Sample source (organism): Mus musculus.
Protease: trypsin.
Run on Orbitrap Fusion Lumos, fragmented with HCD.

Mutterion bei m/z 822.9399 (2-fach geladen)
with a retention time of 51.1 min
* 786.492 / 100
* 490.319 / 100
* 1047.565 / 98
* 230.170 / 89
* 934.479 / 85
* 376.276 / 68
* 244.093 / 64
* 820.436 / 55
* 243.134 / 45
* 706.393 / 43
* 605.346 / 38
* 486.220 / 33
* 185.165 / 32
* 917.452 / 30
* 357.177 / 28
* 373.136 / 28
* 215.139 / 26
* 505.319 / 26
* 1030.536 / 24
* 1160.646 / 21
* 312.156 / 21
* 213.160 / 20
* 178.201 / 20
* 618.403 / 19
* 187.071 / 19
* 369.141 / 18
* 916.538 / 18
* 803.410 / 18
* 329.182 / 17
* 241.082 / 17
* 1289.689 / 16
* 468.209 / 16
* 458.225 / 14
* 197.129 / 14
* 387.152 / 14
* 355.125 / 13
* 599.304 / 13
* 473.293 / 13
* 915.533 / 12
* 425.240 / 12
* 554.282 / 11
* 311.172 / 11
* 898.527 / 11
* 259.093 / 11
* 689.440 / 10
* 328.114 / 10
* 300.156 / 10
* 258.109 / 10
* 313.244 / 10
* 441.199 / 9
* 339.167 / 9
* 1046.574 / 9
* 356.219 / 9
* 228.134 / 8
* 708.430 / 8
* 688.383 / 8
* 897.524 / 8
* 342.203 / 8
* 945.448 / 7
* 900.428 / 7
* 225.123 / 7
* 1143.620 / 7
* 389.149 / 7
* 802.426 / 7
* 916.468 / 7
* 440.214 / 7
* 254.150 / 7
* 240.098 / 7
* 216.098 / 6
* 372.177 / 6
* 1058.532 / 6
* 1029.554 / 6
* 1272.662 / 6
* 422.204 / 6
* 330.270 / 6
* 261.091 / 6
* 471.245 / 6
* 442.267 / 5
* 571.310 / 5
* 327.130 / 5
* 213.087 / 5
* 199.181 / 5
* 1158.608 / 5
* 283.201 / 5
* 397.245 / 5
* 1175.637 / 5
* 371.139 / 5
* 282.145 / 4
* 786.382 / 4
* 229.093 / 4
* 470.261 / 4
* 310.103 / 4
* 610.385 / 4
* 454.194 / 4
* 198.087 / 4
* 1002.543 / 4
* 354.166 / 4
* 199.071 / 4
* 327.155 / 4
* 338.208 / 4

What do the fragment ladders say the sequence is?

With m/z 822.9399 and charge 2+, the precursor has a neutral mass of 1643.865 Da.

y ions, from the C-terminus, starting at water plus a proton (19.018):
y1 376.276: +357.258 = K(+229.16)
y2 505.319: +129.043 = E
y3 618.403: +113.084 = L/I
y4 689.440: +71.037 = A
y5 786.492: +97.052 = P
y6 915.533: +129.041 = E
y7 1046.574: +131.041 = M
Intact peptide (MH+) less the final y ion: 598.30 = an unassigned stretch

In the b series, reading runs from the N-terminus and begins at a proton (1.007):
b2 213.160: +212.153 = a gap that may be L/I + V (this step gives no order)
b3 342.203: +129.043 = E
b4 471.245: +129.042 = E
b5 599.304: +128.059 = Q

From these steps alone: {212.153}EEQMEPALEK[+229.1629]. L is written for L/I.

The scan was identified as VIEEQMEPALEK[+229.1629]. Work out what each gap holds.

Gap 212.153 -> VI (212.152)
Its calculated mass is 1643.864 Da, and the precursor gives 1643.865.

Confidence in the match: near certain, 99%
Ion assignments: 185.165 a2, 213.160 b2, 230.170 whole tag, 342.203 b3, 376.276 y1, 471.245 b4, 505.319 y2, 571.310 a5, 599.304 b5, 618.403 y3, 689.440 y4, 786.492 y5, 897.524 y6-H2O, 915.533 y6, 1029.554 y7-NH3, 1046.574 y7